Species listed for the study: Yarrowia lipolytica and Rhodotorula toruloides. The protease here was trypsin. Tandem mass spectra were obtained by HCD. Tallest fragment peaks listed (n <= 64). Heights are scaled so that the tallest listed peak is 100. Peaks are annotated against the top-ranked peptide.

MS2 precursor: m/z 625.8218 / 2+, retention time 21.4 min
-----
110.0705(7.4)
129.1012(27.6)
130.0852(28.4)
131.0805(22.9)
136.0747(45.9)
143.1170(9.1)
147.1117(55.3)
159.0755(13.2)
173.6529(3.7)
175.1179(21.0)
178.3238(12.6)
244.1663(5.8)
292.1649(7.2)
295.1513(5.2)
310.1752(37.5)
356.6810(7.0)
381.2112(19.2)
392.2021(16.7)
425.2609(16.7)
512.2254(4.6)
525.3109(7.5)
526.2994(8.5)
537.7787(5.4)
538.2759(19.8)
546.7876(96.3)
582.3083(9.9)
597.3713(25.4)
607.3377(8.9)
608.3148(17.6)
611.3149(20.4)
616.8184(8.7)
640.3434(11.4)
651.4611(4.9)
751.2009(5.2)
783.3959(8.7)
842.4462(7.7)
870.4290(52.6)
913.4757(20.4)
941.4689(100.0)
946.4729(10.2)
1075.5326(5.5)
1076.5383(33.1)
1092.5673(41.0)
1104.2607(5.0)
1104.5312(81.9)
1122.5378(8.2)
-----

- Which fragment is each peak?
  y1 at 147.1117 | y2 at 310.1752 | y3 at 381.2112 | y5 at 611.3149 | y9 at 1092.5673 | y9++ at 546.7876 | y10++ at 582.3083 | b2 at 159.0755 | b5 at 525.3109 | b6 at 640.3434 | b8 at 870.4290 | b9 at 941.4689 | b10 at 1104.5312 | y1-H2O at 129.1012 | y1-NH3 at 130.0852 | y2-H2O at 292.1649 | y9-NH3 at 1075.5326 | y9-H2O++ at 537.7787 | y9-NH3++ at 538.2759 | a2 at 131.0805 | a9 at 913.4757 | a10 at 1076.5383 | p-H2O++ at 616.8184 | immonium Y at 136.0747

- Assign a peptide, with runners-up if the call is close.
  SAPIRDTEAYK, firm, 99%

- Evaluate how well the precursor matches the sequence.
  Compared with the calculated m/z (625.8224), the error amounts to -1.0 ppm.